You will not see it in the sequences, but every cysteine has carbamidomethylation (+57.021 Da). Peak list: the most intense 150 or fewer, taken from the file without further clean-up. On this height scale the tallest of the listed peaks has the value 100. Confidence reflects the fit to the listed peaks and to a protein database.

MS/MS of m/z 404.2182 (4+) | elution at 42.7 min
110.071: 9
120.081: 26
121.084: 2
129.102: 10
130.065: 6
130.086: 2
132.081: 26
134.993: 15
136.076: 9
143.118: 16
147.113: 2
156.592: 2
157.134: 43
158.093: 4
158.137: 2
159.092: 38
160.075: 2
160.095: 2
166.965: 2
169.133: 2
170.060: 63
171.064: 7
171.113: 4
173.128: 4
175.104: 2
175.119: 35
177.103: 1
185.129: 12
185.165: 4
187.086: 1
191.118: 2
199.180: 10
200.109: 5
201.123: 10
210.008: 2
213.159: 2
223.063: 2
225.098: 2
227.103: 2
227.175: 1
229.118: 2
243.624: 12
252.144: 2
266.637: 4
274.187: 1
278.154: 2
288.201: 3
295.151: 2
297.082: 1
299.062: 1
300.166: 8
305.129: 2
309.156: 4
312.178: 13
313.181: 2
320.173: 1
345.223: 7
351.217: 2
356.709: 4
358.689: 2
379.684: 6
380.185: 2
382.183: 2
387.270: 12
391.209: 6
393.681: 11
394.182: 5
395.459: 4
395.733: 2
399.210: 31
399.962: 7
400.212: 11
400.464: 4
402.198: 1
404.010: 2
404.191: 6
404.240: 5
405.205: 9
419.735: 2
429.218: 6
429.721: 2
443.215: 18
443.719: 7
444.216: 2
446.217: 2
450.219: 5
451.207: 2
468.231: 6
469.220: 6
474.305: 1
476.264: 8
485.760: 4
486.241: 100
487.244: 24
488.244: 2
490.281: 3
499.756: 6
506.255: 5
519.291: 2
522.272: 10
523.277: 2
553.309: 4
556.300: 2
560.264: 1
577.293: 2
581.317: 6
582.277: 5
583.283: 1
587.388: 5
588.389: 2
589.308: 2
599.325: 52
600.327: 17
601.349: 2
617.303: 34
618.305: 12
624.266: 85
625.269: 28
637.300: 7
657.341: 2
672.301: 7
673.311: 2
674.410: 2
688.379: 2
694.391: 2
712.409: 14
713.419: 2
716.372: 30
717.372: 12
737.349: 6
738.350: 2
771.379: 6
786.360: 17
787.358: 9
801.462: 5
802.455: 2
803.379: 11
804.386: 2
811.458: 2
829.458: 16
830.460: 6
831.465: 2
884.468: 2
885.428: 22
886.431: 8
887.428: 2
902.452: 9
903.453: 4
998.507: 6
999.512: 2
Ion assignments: imm(H) at 110.071, imm(Y) at 136.076, y2++ at 156.592, y1-NH3 at 158.093, imm(W) at 159.092, imm(W) isotope at 160.095, int(LS-CO) at 173.128, y1 at 175.119, int(VL-CO) at 185.165, int(LL-CO) at 199.180, y3++ at 200.109, int(LS) at 201.123, int(VL) at 213.159, int(SH) at 225.098, int(PE) at 227.103, int(LL) at 227.175, int(EV) at 229.118, y4++ at 243.624, y2-NH3 at 295.151, y5++ at 300.166, y2 at 312.178, y2 isotope at 313.181, int(YR) at 320.173, y6++ at 356.709, y3-NH3 at 382.183, int(YRA) at 391.209, b6-NH3++ at 393.681, b6-NH3++ isotope at 394.182, y3 at 399.210, precursor-NH3++++ at 399.962, precursor-NH3++++ isotope at 400.212, precursor-NH3++++ 2nd isotope at 400.464, b6++ at 402.198, b7-NH3++ at 443.215, b7-NH3++ isotope at 443.719, b7-NH3++ 2nd isotope at 444.216, y4-H2O at 468.231, y4-NH3 at 469.220, y4 at 486.241, y4 isotope at 487.244, y4 2nd isotope at 488.244, b8-NH3++ at 499.756, b3 at 506.255, y9++ at 519.291, b9-NH3++ at 556.300, b4-NH3 at 560.264, b4 at 577.293, y5-H2O at 581.317, y5 at 599.325, y5 isotope at 600.327, y6 at 712.409, y6 isotope at 713.419, b6-NH3 at 786.360, b6-NH3 isotope at 787.358, b6 at 803.379, b6 isotope at 804.386, b7-NH3 at 885.428, b7-NH3 isotope at 886.431, b7-NH3 2nd isotope at 887.428, b7 at 902.452, b7 isotope at 903.453, b8-NH3 at 998.507, b8-NH3 isotope at 999.512
Match: WYRAPEVLLSSHR, almost certain
Mods: none | Molecular formula: C74H112N22O19 | Backbone bonds with an ion: 9 of 12 | Source protein: Mitogen-activated protein kinase 15 (MAPK15, Q8TD08) | Position in protein: 182-194 | Precursor neutral mass: 1612.844 Da | Stretches of unproven order: W1-R3, P5-E6

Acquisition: The specimen is from Homo sapiens. Protein digestion was performed with trypsin. Fragmentation used: HCD.